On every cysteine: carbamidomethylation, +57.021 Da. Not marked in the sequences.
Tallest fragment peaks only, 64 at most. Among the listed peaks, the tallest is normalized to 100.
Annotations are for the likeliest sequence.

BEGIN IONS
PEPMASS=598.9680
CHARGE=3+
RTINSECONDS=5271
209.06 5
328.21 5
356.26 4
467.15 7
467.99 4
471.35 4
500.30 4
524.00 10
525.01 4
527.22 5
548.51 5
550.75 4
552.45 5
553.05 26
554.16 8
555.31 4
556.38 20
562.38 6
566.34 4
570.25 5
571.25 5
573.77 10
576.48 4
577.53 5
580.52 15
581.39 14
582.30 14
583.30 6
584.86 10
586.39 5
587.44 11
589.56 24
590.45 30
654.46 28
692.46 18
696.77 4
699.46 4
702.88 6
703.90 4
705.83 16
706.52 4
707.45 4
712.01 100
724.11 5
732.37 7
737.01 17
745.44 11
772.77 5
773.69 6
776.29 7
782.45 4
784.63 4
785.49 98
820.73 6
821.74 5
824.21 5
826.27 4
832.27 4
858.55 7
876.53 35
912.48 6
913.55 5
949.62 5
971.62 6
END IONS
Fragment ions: [(692.46, "y6"), (654.46, "y12²⁺"), (712.01, "y13²⁺ +D"), (785.49, "y14²⁺ +F"), (524.00, "y14³⁺"), (552.45, "b10²⁺"), (209.06, "b2-NH3")]
Peptide call: [Delta:H(2)C(2)]-QAFDDSGDLKPYTIAK
Confidence: moderate, 65%
Alternative assignments: something unlisted - very weak, 35%

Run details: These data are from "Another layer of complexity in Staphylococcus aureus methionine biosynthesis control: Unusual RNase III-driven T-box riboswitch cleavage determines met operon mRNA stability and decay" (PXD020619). The biological material was derived from Staphylococcus aureus subsp. aureus str. Newman. The proteins underwent trypsin digestion. Fragmentation used: CID. Expect fragment mass errors of up to 0.5 m/z.